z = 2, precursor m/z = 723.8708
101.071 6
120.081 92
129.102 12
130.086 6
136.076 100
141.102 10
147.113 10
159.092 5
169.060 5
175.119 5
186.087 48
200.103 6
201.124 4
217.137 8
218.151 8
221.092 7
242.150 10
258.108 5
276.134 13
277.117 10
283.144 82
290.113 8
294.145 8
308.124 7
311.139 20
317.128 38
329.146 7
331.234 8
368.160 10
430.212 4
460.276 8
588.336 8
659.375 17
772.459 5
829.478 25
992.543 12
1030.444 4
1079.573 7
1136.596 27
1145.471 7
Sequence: FYGSYGLAQELAK
ID confidence: 0.99
Modified residues: none; Molecular formula: C68H99N15O20; Calculated monoisotopic mass: 1445.7191 Da; Error: +5.5 ppm; Bonds covered: 11 of 12; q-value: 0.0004; Protein match: LD40589p (Dmel\CG9839, Q9VHL1); Residues: 355-367; Order not shown by the fragments: F1-Y2
Fragment matches:
136.08	immonium Y
120.08	immonium F
283.14	a2
1136.60	y11
829.48	y8
311.14	b2
659.38	y6
129.10	y1-H2O
992.54	y9
242.15	int. GLA
147.11	y1
368.16	b3
331.23	y3
290.11	int. YGS-H2O
460.28	y4
588.34	y5
218.15	y2
221.09	int. YG
329.15	int. AQE
308.12	int. YGS
1079.57	y10
101.07	immonium Q
200.10	int. AQ
130.09	y1-NH3
772.46	y7
258.11	int. QE
201.12	y2-NH3

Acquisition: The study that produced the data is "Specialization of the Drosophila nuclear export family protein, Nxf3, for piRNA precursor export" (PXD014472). The sample is from Drosophila melanogaster. Recorded for this sample: strain: w1118; material: ovary; genotype: wild type (control); time: 3-5 days old; treatment: Nxf3 immunoprecipitation; extract: anti-Nxf3 immunoprecipitate, on-bead trypsin digest. Protein digestion was performed with trypsin. Spectra were recorded on Q Exactive HF using HCD fragmentation.